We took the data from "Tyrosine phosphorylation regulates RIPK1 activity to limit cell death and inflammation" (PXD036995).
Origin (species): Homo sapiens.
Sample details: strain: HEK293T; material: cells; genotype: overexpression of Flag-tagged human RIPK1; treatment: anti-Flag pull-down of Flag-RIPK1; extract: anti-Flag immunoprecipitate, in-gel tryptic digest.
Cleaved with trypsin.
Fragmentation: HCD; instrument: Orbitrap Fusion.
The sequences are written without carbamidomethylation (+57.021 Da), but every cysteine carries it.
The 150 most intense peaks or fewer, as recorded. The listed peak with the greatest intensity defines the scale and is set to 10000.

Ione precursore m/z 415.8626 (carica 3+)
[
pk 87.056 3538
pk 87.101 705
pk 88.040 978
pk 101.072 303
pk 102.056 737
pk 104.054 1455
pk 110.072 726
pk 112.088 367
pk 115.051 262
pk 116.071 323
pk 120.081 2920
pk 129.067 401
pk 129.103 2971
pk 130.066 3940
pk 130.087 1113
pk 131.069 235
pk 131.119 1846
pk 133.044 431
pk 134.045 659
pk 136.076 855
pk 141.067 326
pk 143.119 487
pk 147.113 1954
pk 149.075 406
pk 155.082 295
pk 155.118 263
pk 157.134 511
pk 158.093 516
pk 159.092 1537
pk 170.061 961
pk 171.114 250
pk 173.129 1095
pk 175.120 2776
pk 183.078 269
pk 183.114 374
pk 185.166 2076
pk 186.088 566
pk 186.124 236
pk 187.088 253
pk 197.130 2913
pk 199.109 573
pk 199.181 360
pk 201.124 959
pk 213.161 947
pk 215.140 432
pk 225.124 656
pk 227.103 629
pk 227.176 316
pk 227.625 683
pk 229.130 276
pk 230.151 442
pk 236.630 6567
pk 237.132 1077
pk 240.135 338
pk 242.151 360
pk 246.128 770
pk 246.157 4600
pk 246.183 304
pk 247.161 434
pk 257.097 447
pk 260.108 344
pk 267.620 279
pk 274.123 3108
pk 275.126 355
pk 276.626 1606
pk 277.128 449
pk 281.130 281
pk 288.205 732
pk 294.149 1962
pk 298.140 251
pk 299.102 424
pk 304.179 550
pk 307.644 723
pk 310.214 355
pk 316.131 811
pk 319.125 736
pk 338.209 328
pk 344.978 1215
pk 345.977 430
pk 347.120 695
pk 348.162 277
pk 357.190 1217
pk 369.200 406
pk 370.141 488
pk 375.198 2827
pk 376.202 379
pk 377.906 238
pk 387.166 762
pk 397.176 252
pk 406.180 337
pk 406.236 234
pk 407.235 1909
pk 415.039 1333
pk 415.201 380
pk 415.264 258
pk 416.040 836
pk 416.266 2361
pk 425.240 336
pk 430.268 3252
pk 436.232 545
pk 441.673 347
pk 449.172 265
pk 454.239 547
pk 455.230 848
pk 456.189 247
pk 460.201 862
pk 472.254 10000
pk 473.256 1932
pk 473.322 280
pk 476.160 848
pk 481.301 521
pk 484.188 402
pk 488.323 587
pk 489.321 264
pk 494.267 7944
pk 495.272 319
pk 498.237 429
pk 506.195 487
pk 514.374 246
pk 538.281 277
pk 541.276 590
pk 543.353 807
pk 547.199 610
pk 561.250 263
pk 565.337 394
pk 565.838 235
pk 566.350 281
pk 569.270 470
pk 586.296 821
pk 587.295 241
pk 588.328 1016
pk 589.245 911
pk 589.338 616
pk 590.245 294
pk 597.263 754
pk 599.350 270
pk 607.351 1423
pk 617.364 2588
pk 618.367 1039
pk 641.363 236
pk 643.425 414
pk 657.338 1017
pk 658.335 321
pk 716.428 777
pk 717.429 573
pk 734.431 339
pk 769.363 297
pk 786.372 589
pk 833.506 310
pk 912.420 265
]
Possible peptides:
1. LCWEANPEAR - 99%
Mods: only the fixed ones; Formula: C53H80N16O17S; Matched intensity: 37%; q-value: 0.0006; Protein: Receptor-interacting serine/threonine-protein kinase 1 (RIPK1, Q13546); Precursor neutral mass: 1244.566 Da
Fragment ions: immonium N 87.056, immonium E 102.056, immonium R-17 112.088, immonium C(cam) 133.044, y(1)-17 158.093, immonium W 159.092, y(1) 175.120, y(4)-18^2 227.625, y(2)-17 229.130, y(4)^2 236.630, y(4)^2+i 237.132, a(2) 246.128, y(2) 246.157, y(2)+i 247.161, b(2) 274.123, b(2)+i 275.126, internal-PEA 298.140, y(3)-18 357.190, y(3) 375.198, y(3)+i 376.202, internal-WEA 387.166, y(4)-18 454.239, y(4)-17 455.230, b(3) 460.201, y(4) 472.254, y(4)+i 473.256, internal-CWE 476.160, internal-CWEA 547.199, a(4) 561.250, y(5)-17 569.270, y(5) 586.296, y(5)+i 587.295, b(4) 589.245, b(4)+i 590.245, y(6) 657.338, y(6)+i 658.335, y(7) 786.372